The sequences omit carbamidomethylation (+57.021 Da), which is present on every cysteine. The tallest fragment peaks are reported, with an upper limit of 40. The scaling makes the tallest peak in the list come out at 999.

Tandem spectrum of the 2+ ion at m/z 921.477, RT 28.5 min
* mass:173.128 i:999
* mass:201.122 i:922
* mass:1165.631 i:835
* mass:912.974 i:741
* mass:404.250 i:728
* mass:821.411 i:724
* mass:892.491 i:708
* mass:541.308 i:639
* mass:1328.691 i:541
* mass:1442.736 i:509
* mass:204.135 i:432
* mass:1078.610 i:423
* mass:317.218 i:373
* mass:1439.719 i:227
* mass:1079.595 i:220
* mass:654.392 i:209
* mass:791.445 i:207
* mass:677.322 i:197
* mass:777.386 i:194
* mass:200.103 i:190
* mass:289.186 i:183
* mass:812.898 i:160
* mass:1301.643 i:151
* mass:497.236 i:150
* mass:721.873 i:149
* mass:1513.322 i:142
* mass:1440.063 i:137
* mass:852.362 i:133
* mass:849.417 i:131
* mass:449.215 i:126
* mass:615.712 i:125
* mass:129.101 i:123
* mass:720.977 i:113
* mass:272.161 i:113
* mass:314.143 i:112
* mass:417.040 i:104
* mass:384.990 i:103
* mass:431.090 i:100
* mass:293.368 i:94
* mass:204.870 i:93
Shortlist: {"TVAQNYSSVTHLHSIGK": 0.99}
Molecular formula: C80H128N24O26; Monoisotopic mass: 1840.9432 Da; Bond coverage: 13 of 16; Stretches of unproven order: T1-V2, S8-V9, G16-K17
Marked peaks: {"173.128": "a2", "201.122": "b2", "1165.631": "y11", "912.974": "prec-NH3++", "404.250": "y4", "821.411": "y15++", "892.491": "y8", "541.308": "y5", "1328.691": "y12", "1442.736": "y13", "204.135": "y2", "1078.610": "y10", "317.218": "y3", "654.392": "y6", "791.445": "y7", "677.322": "b6", "777.386": "y14-NH3++", "200.103": "internal AQ", "812.898": "y15-NH3++", "1301.643": "b12", "497.236": "b5-NH3", "721.873": "y13++", "129.101": "y1-H2O", "272.161": "b3", "314.143": "internal AQN"}

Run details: The sample was sourced from Homo sapiens. Protease for the digest: trypsin. Fragmentation by HCD.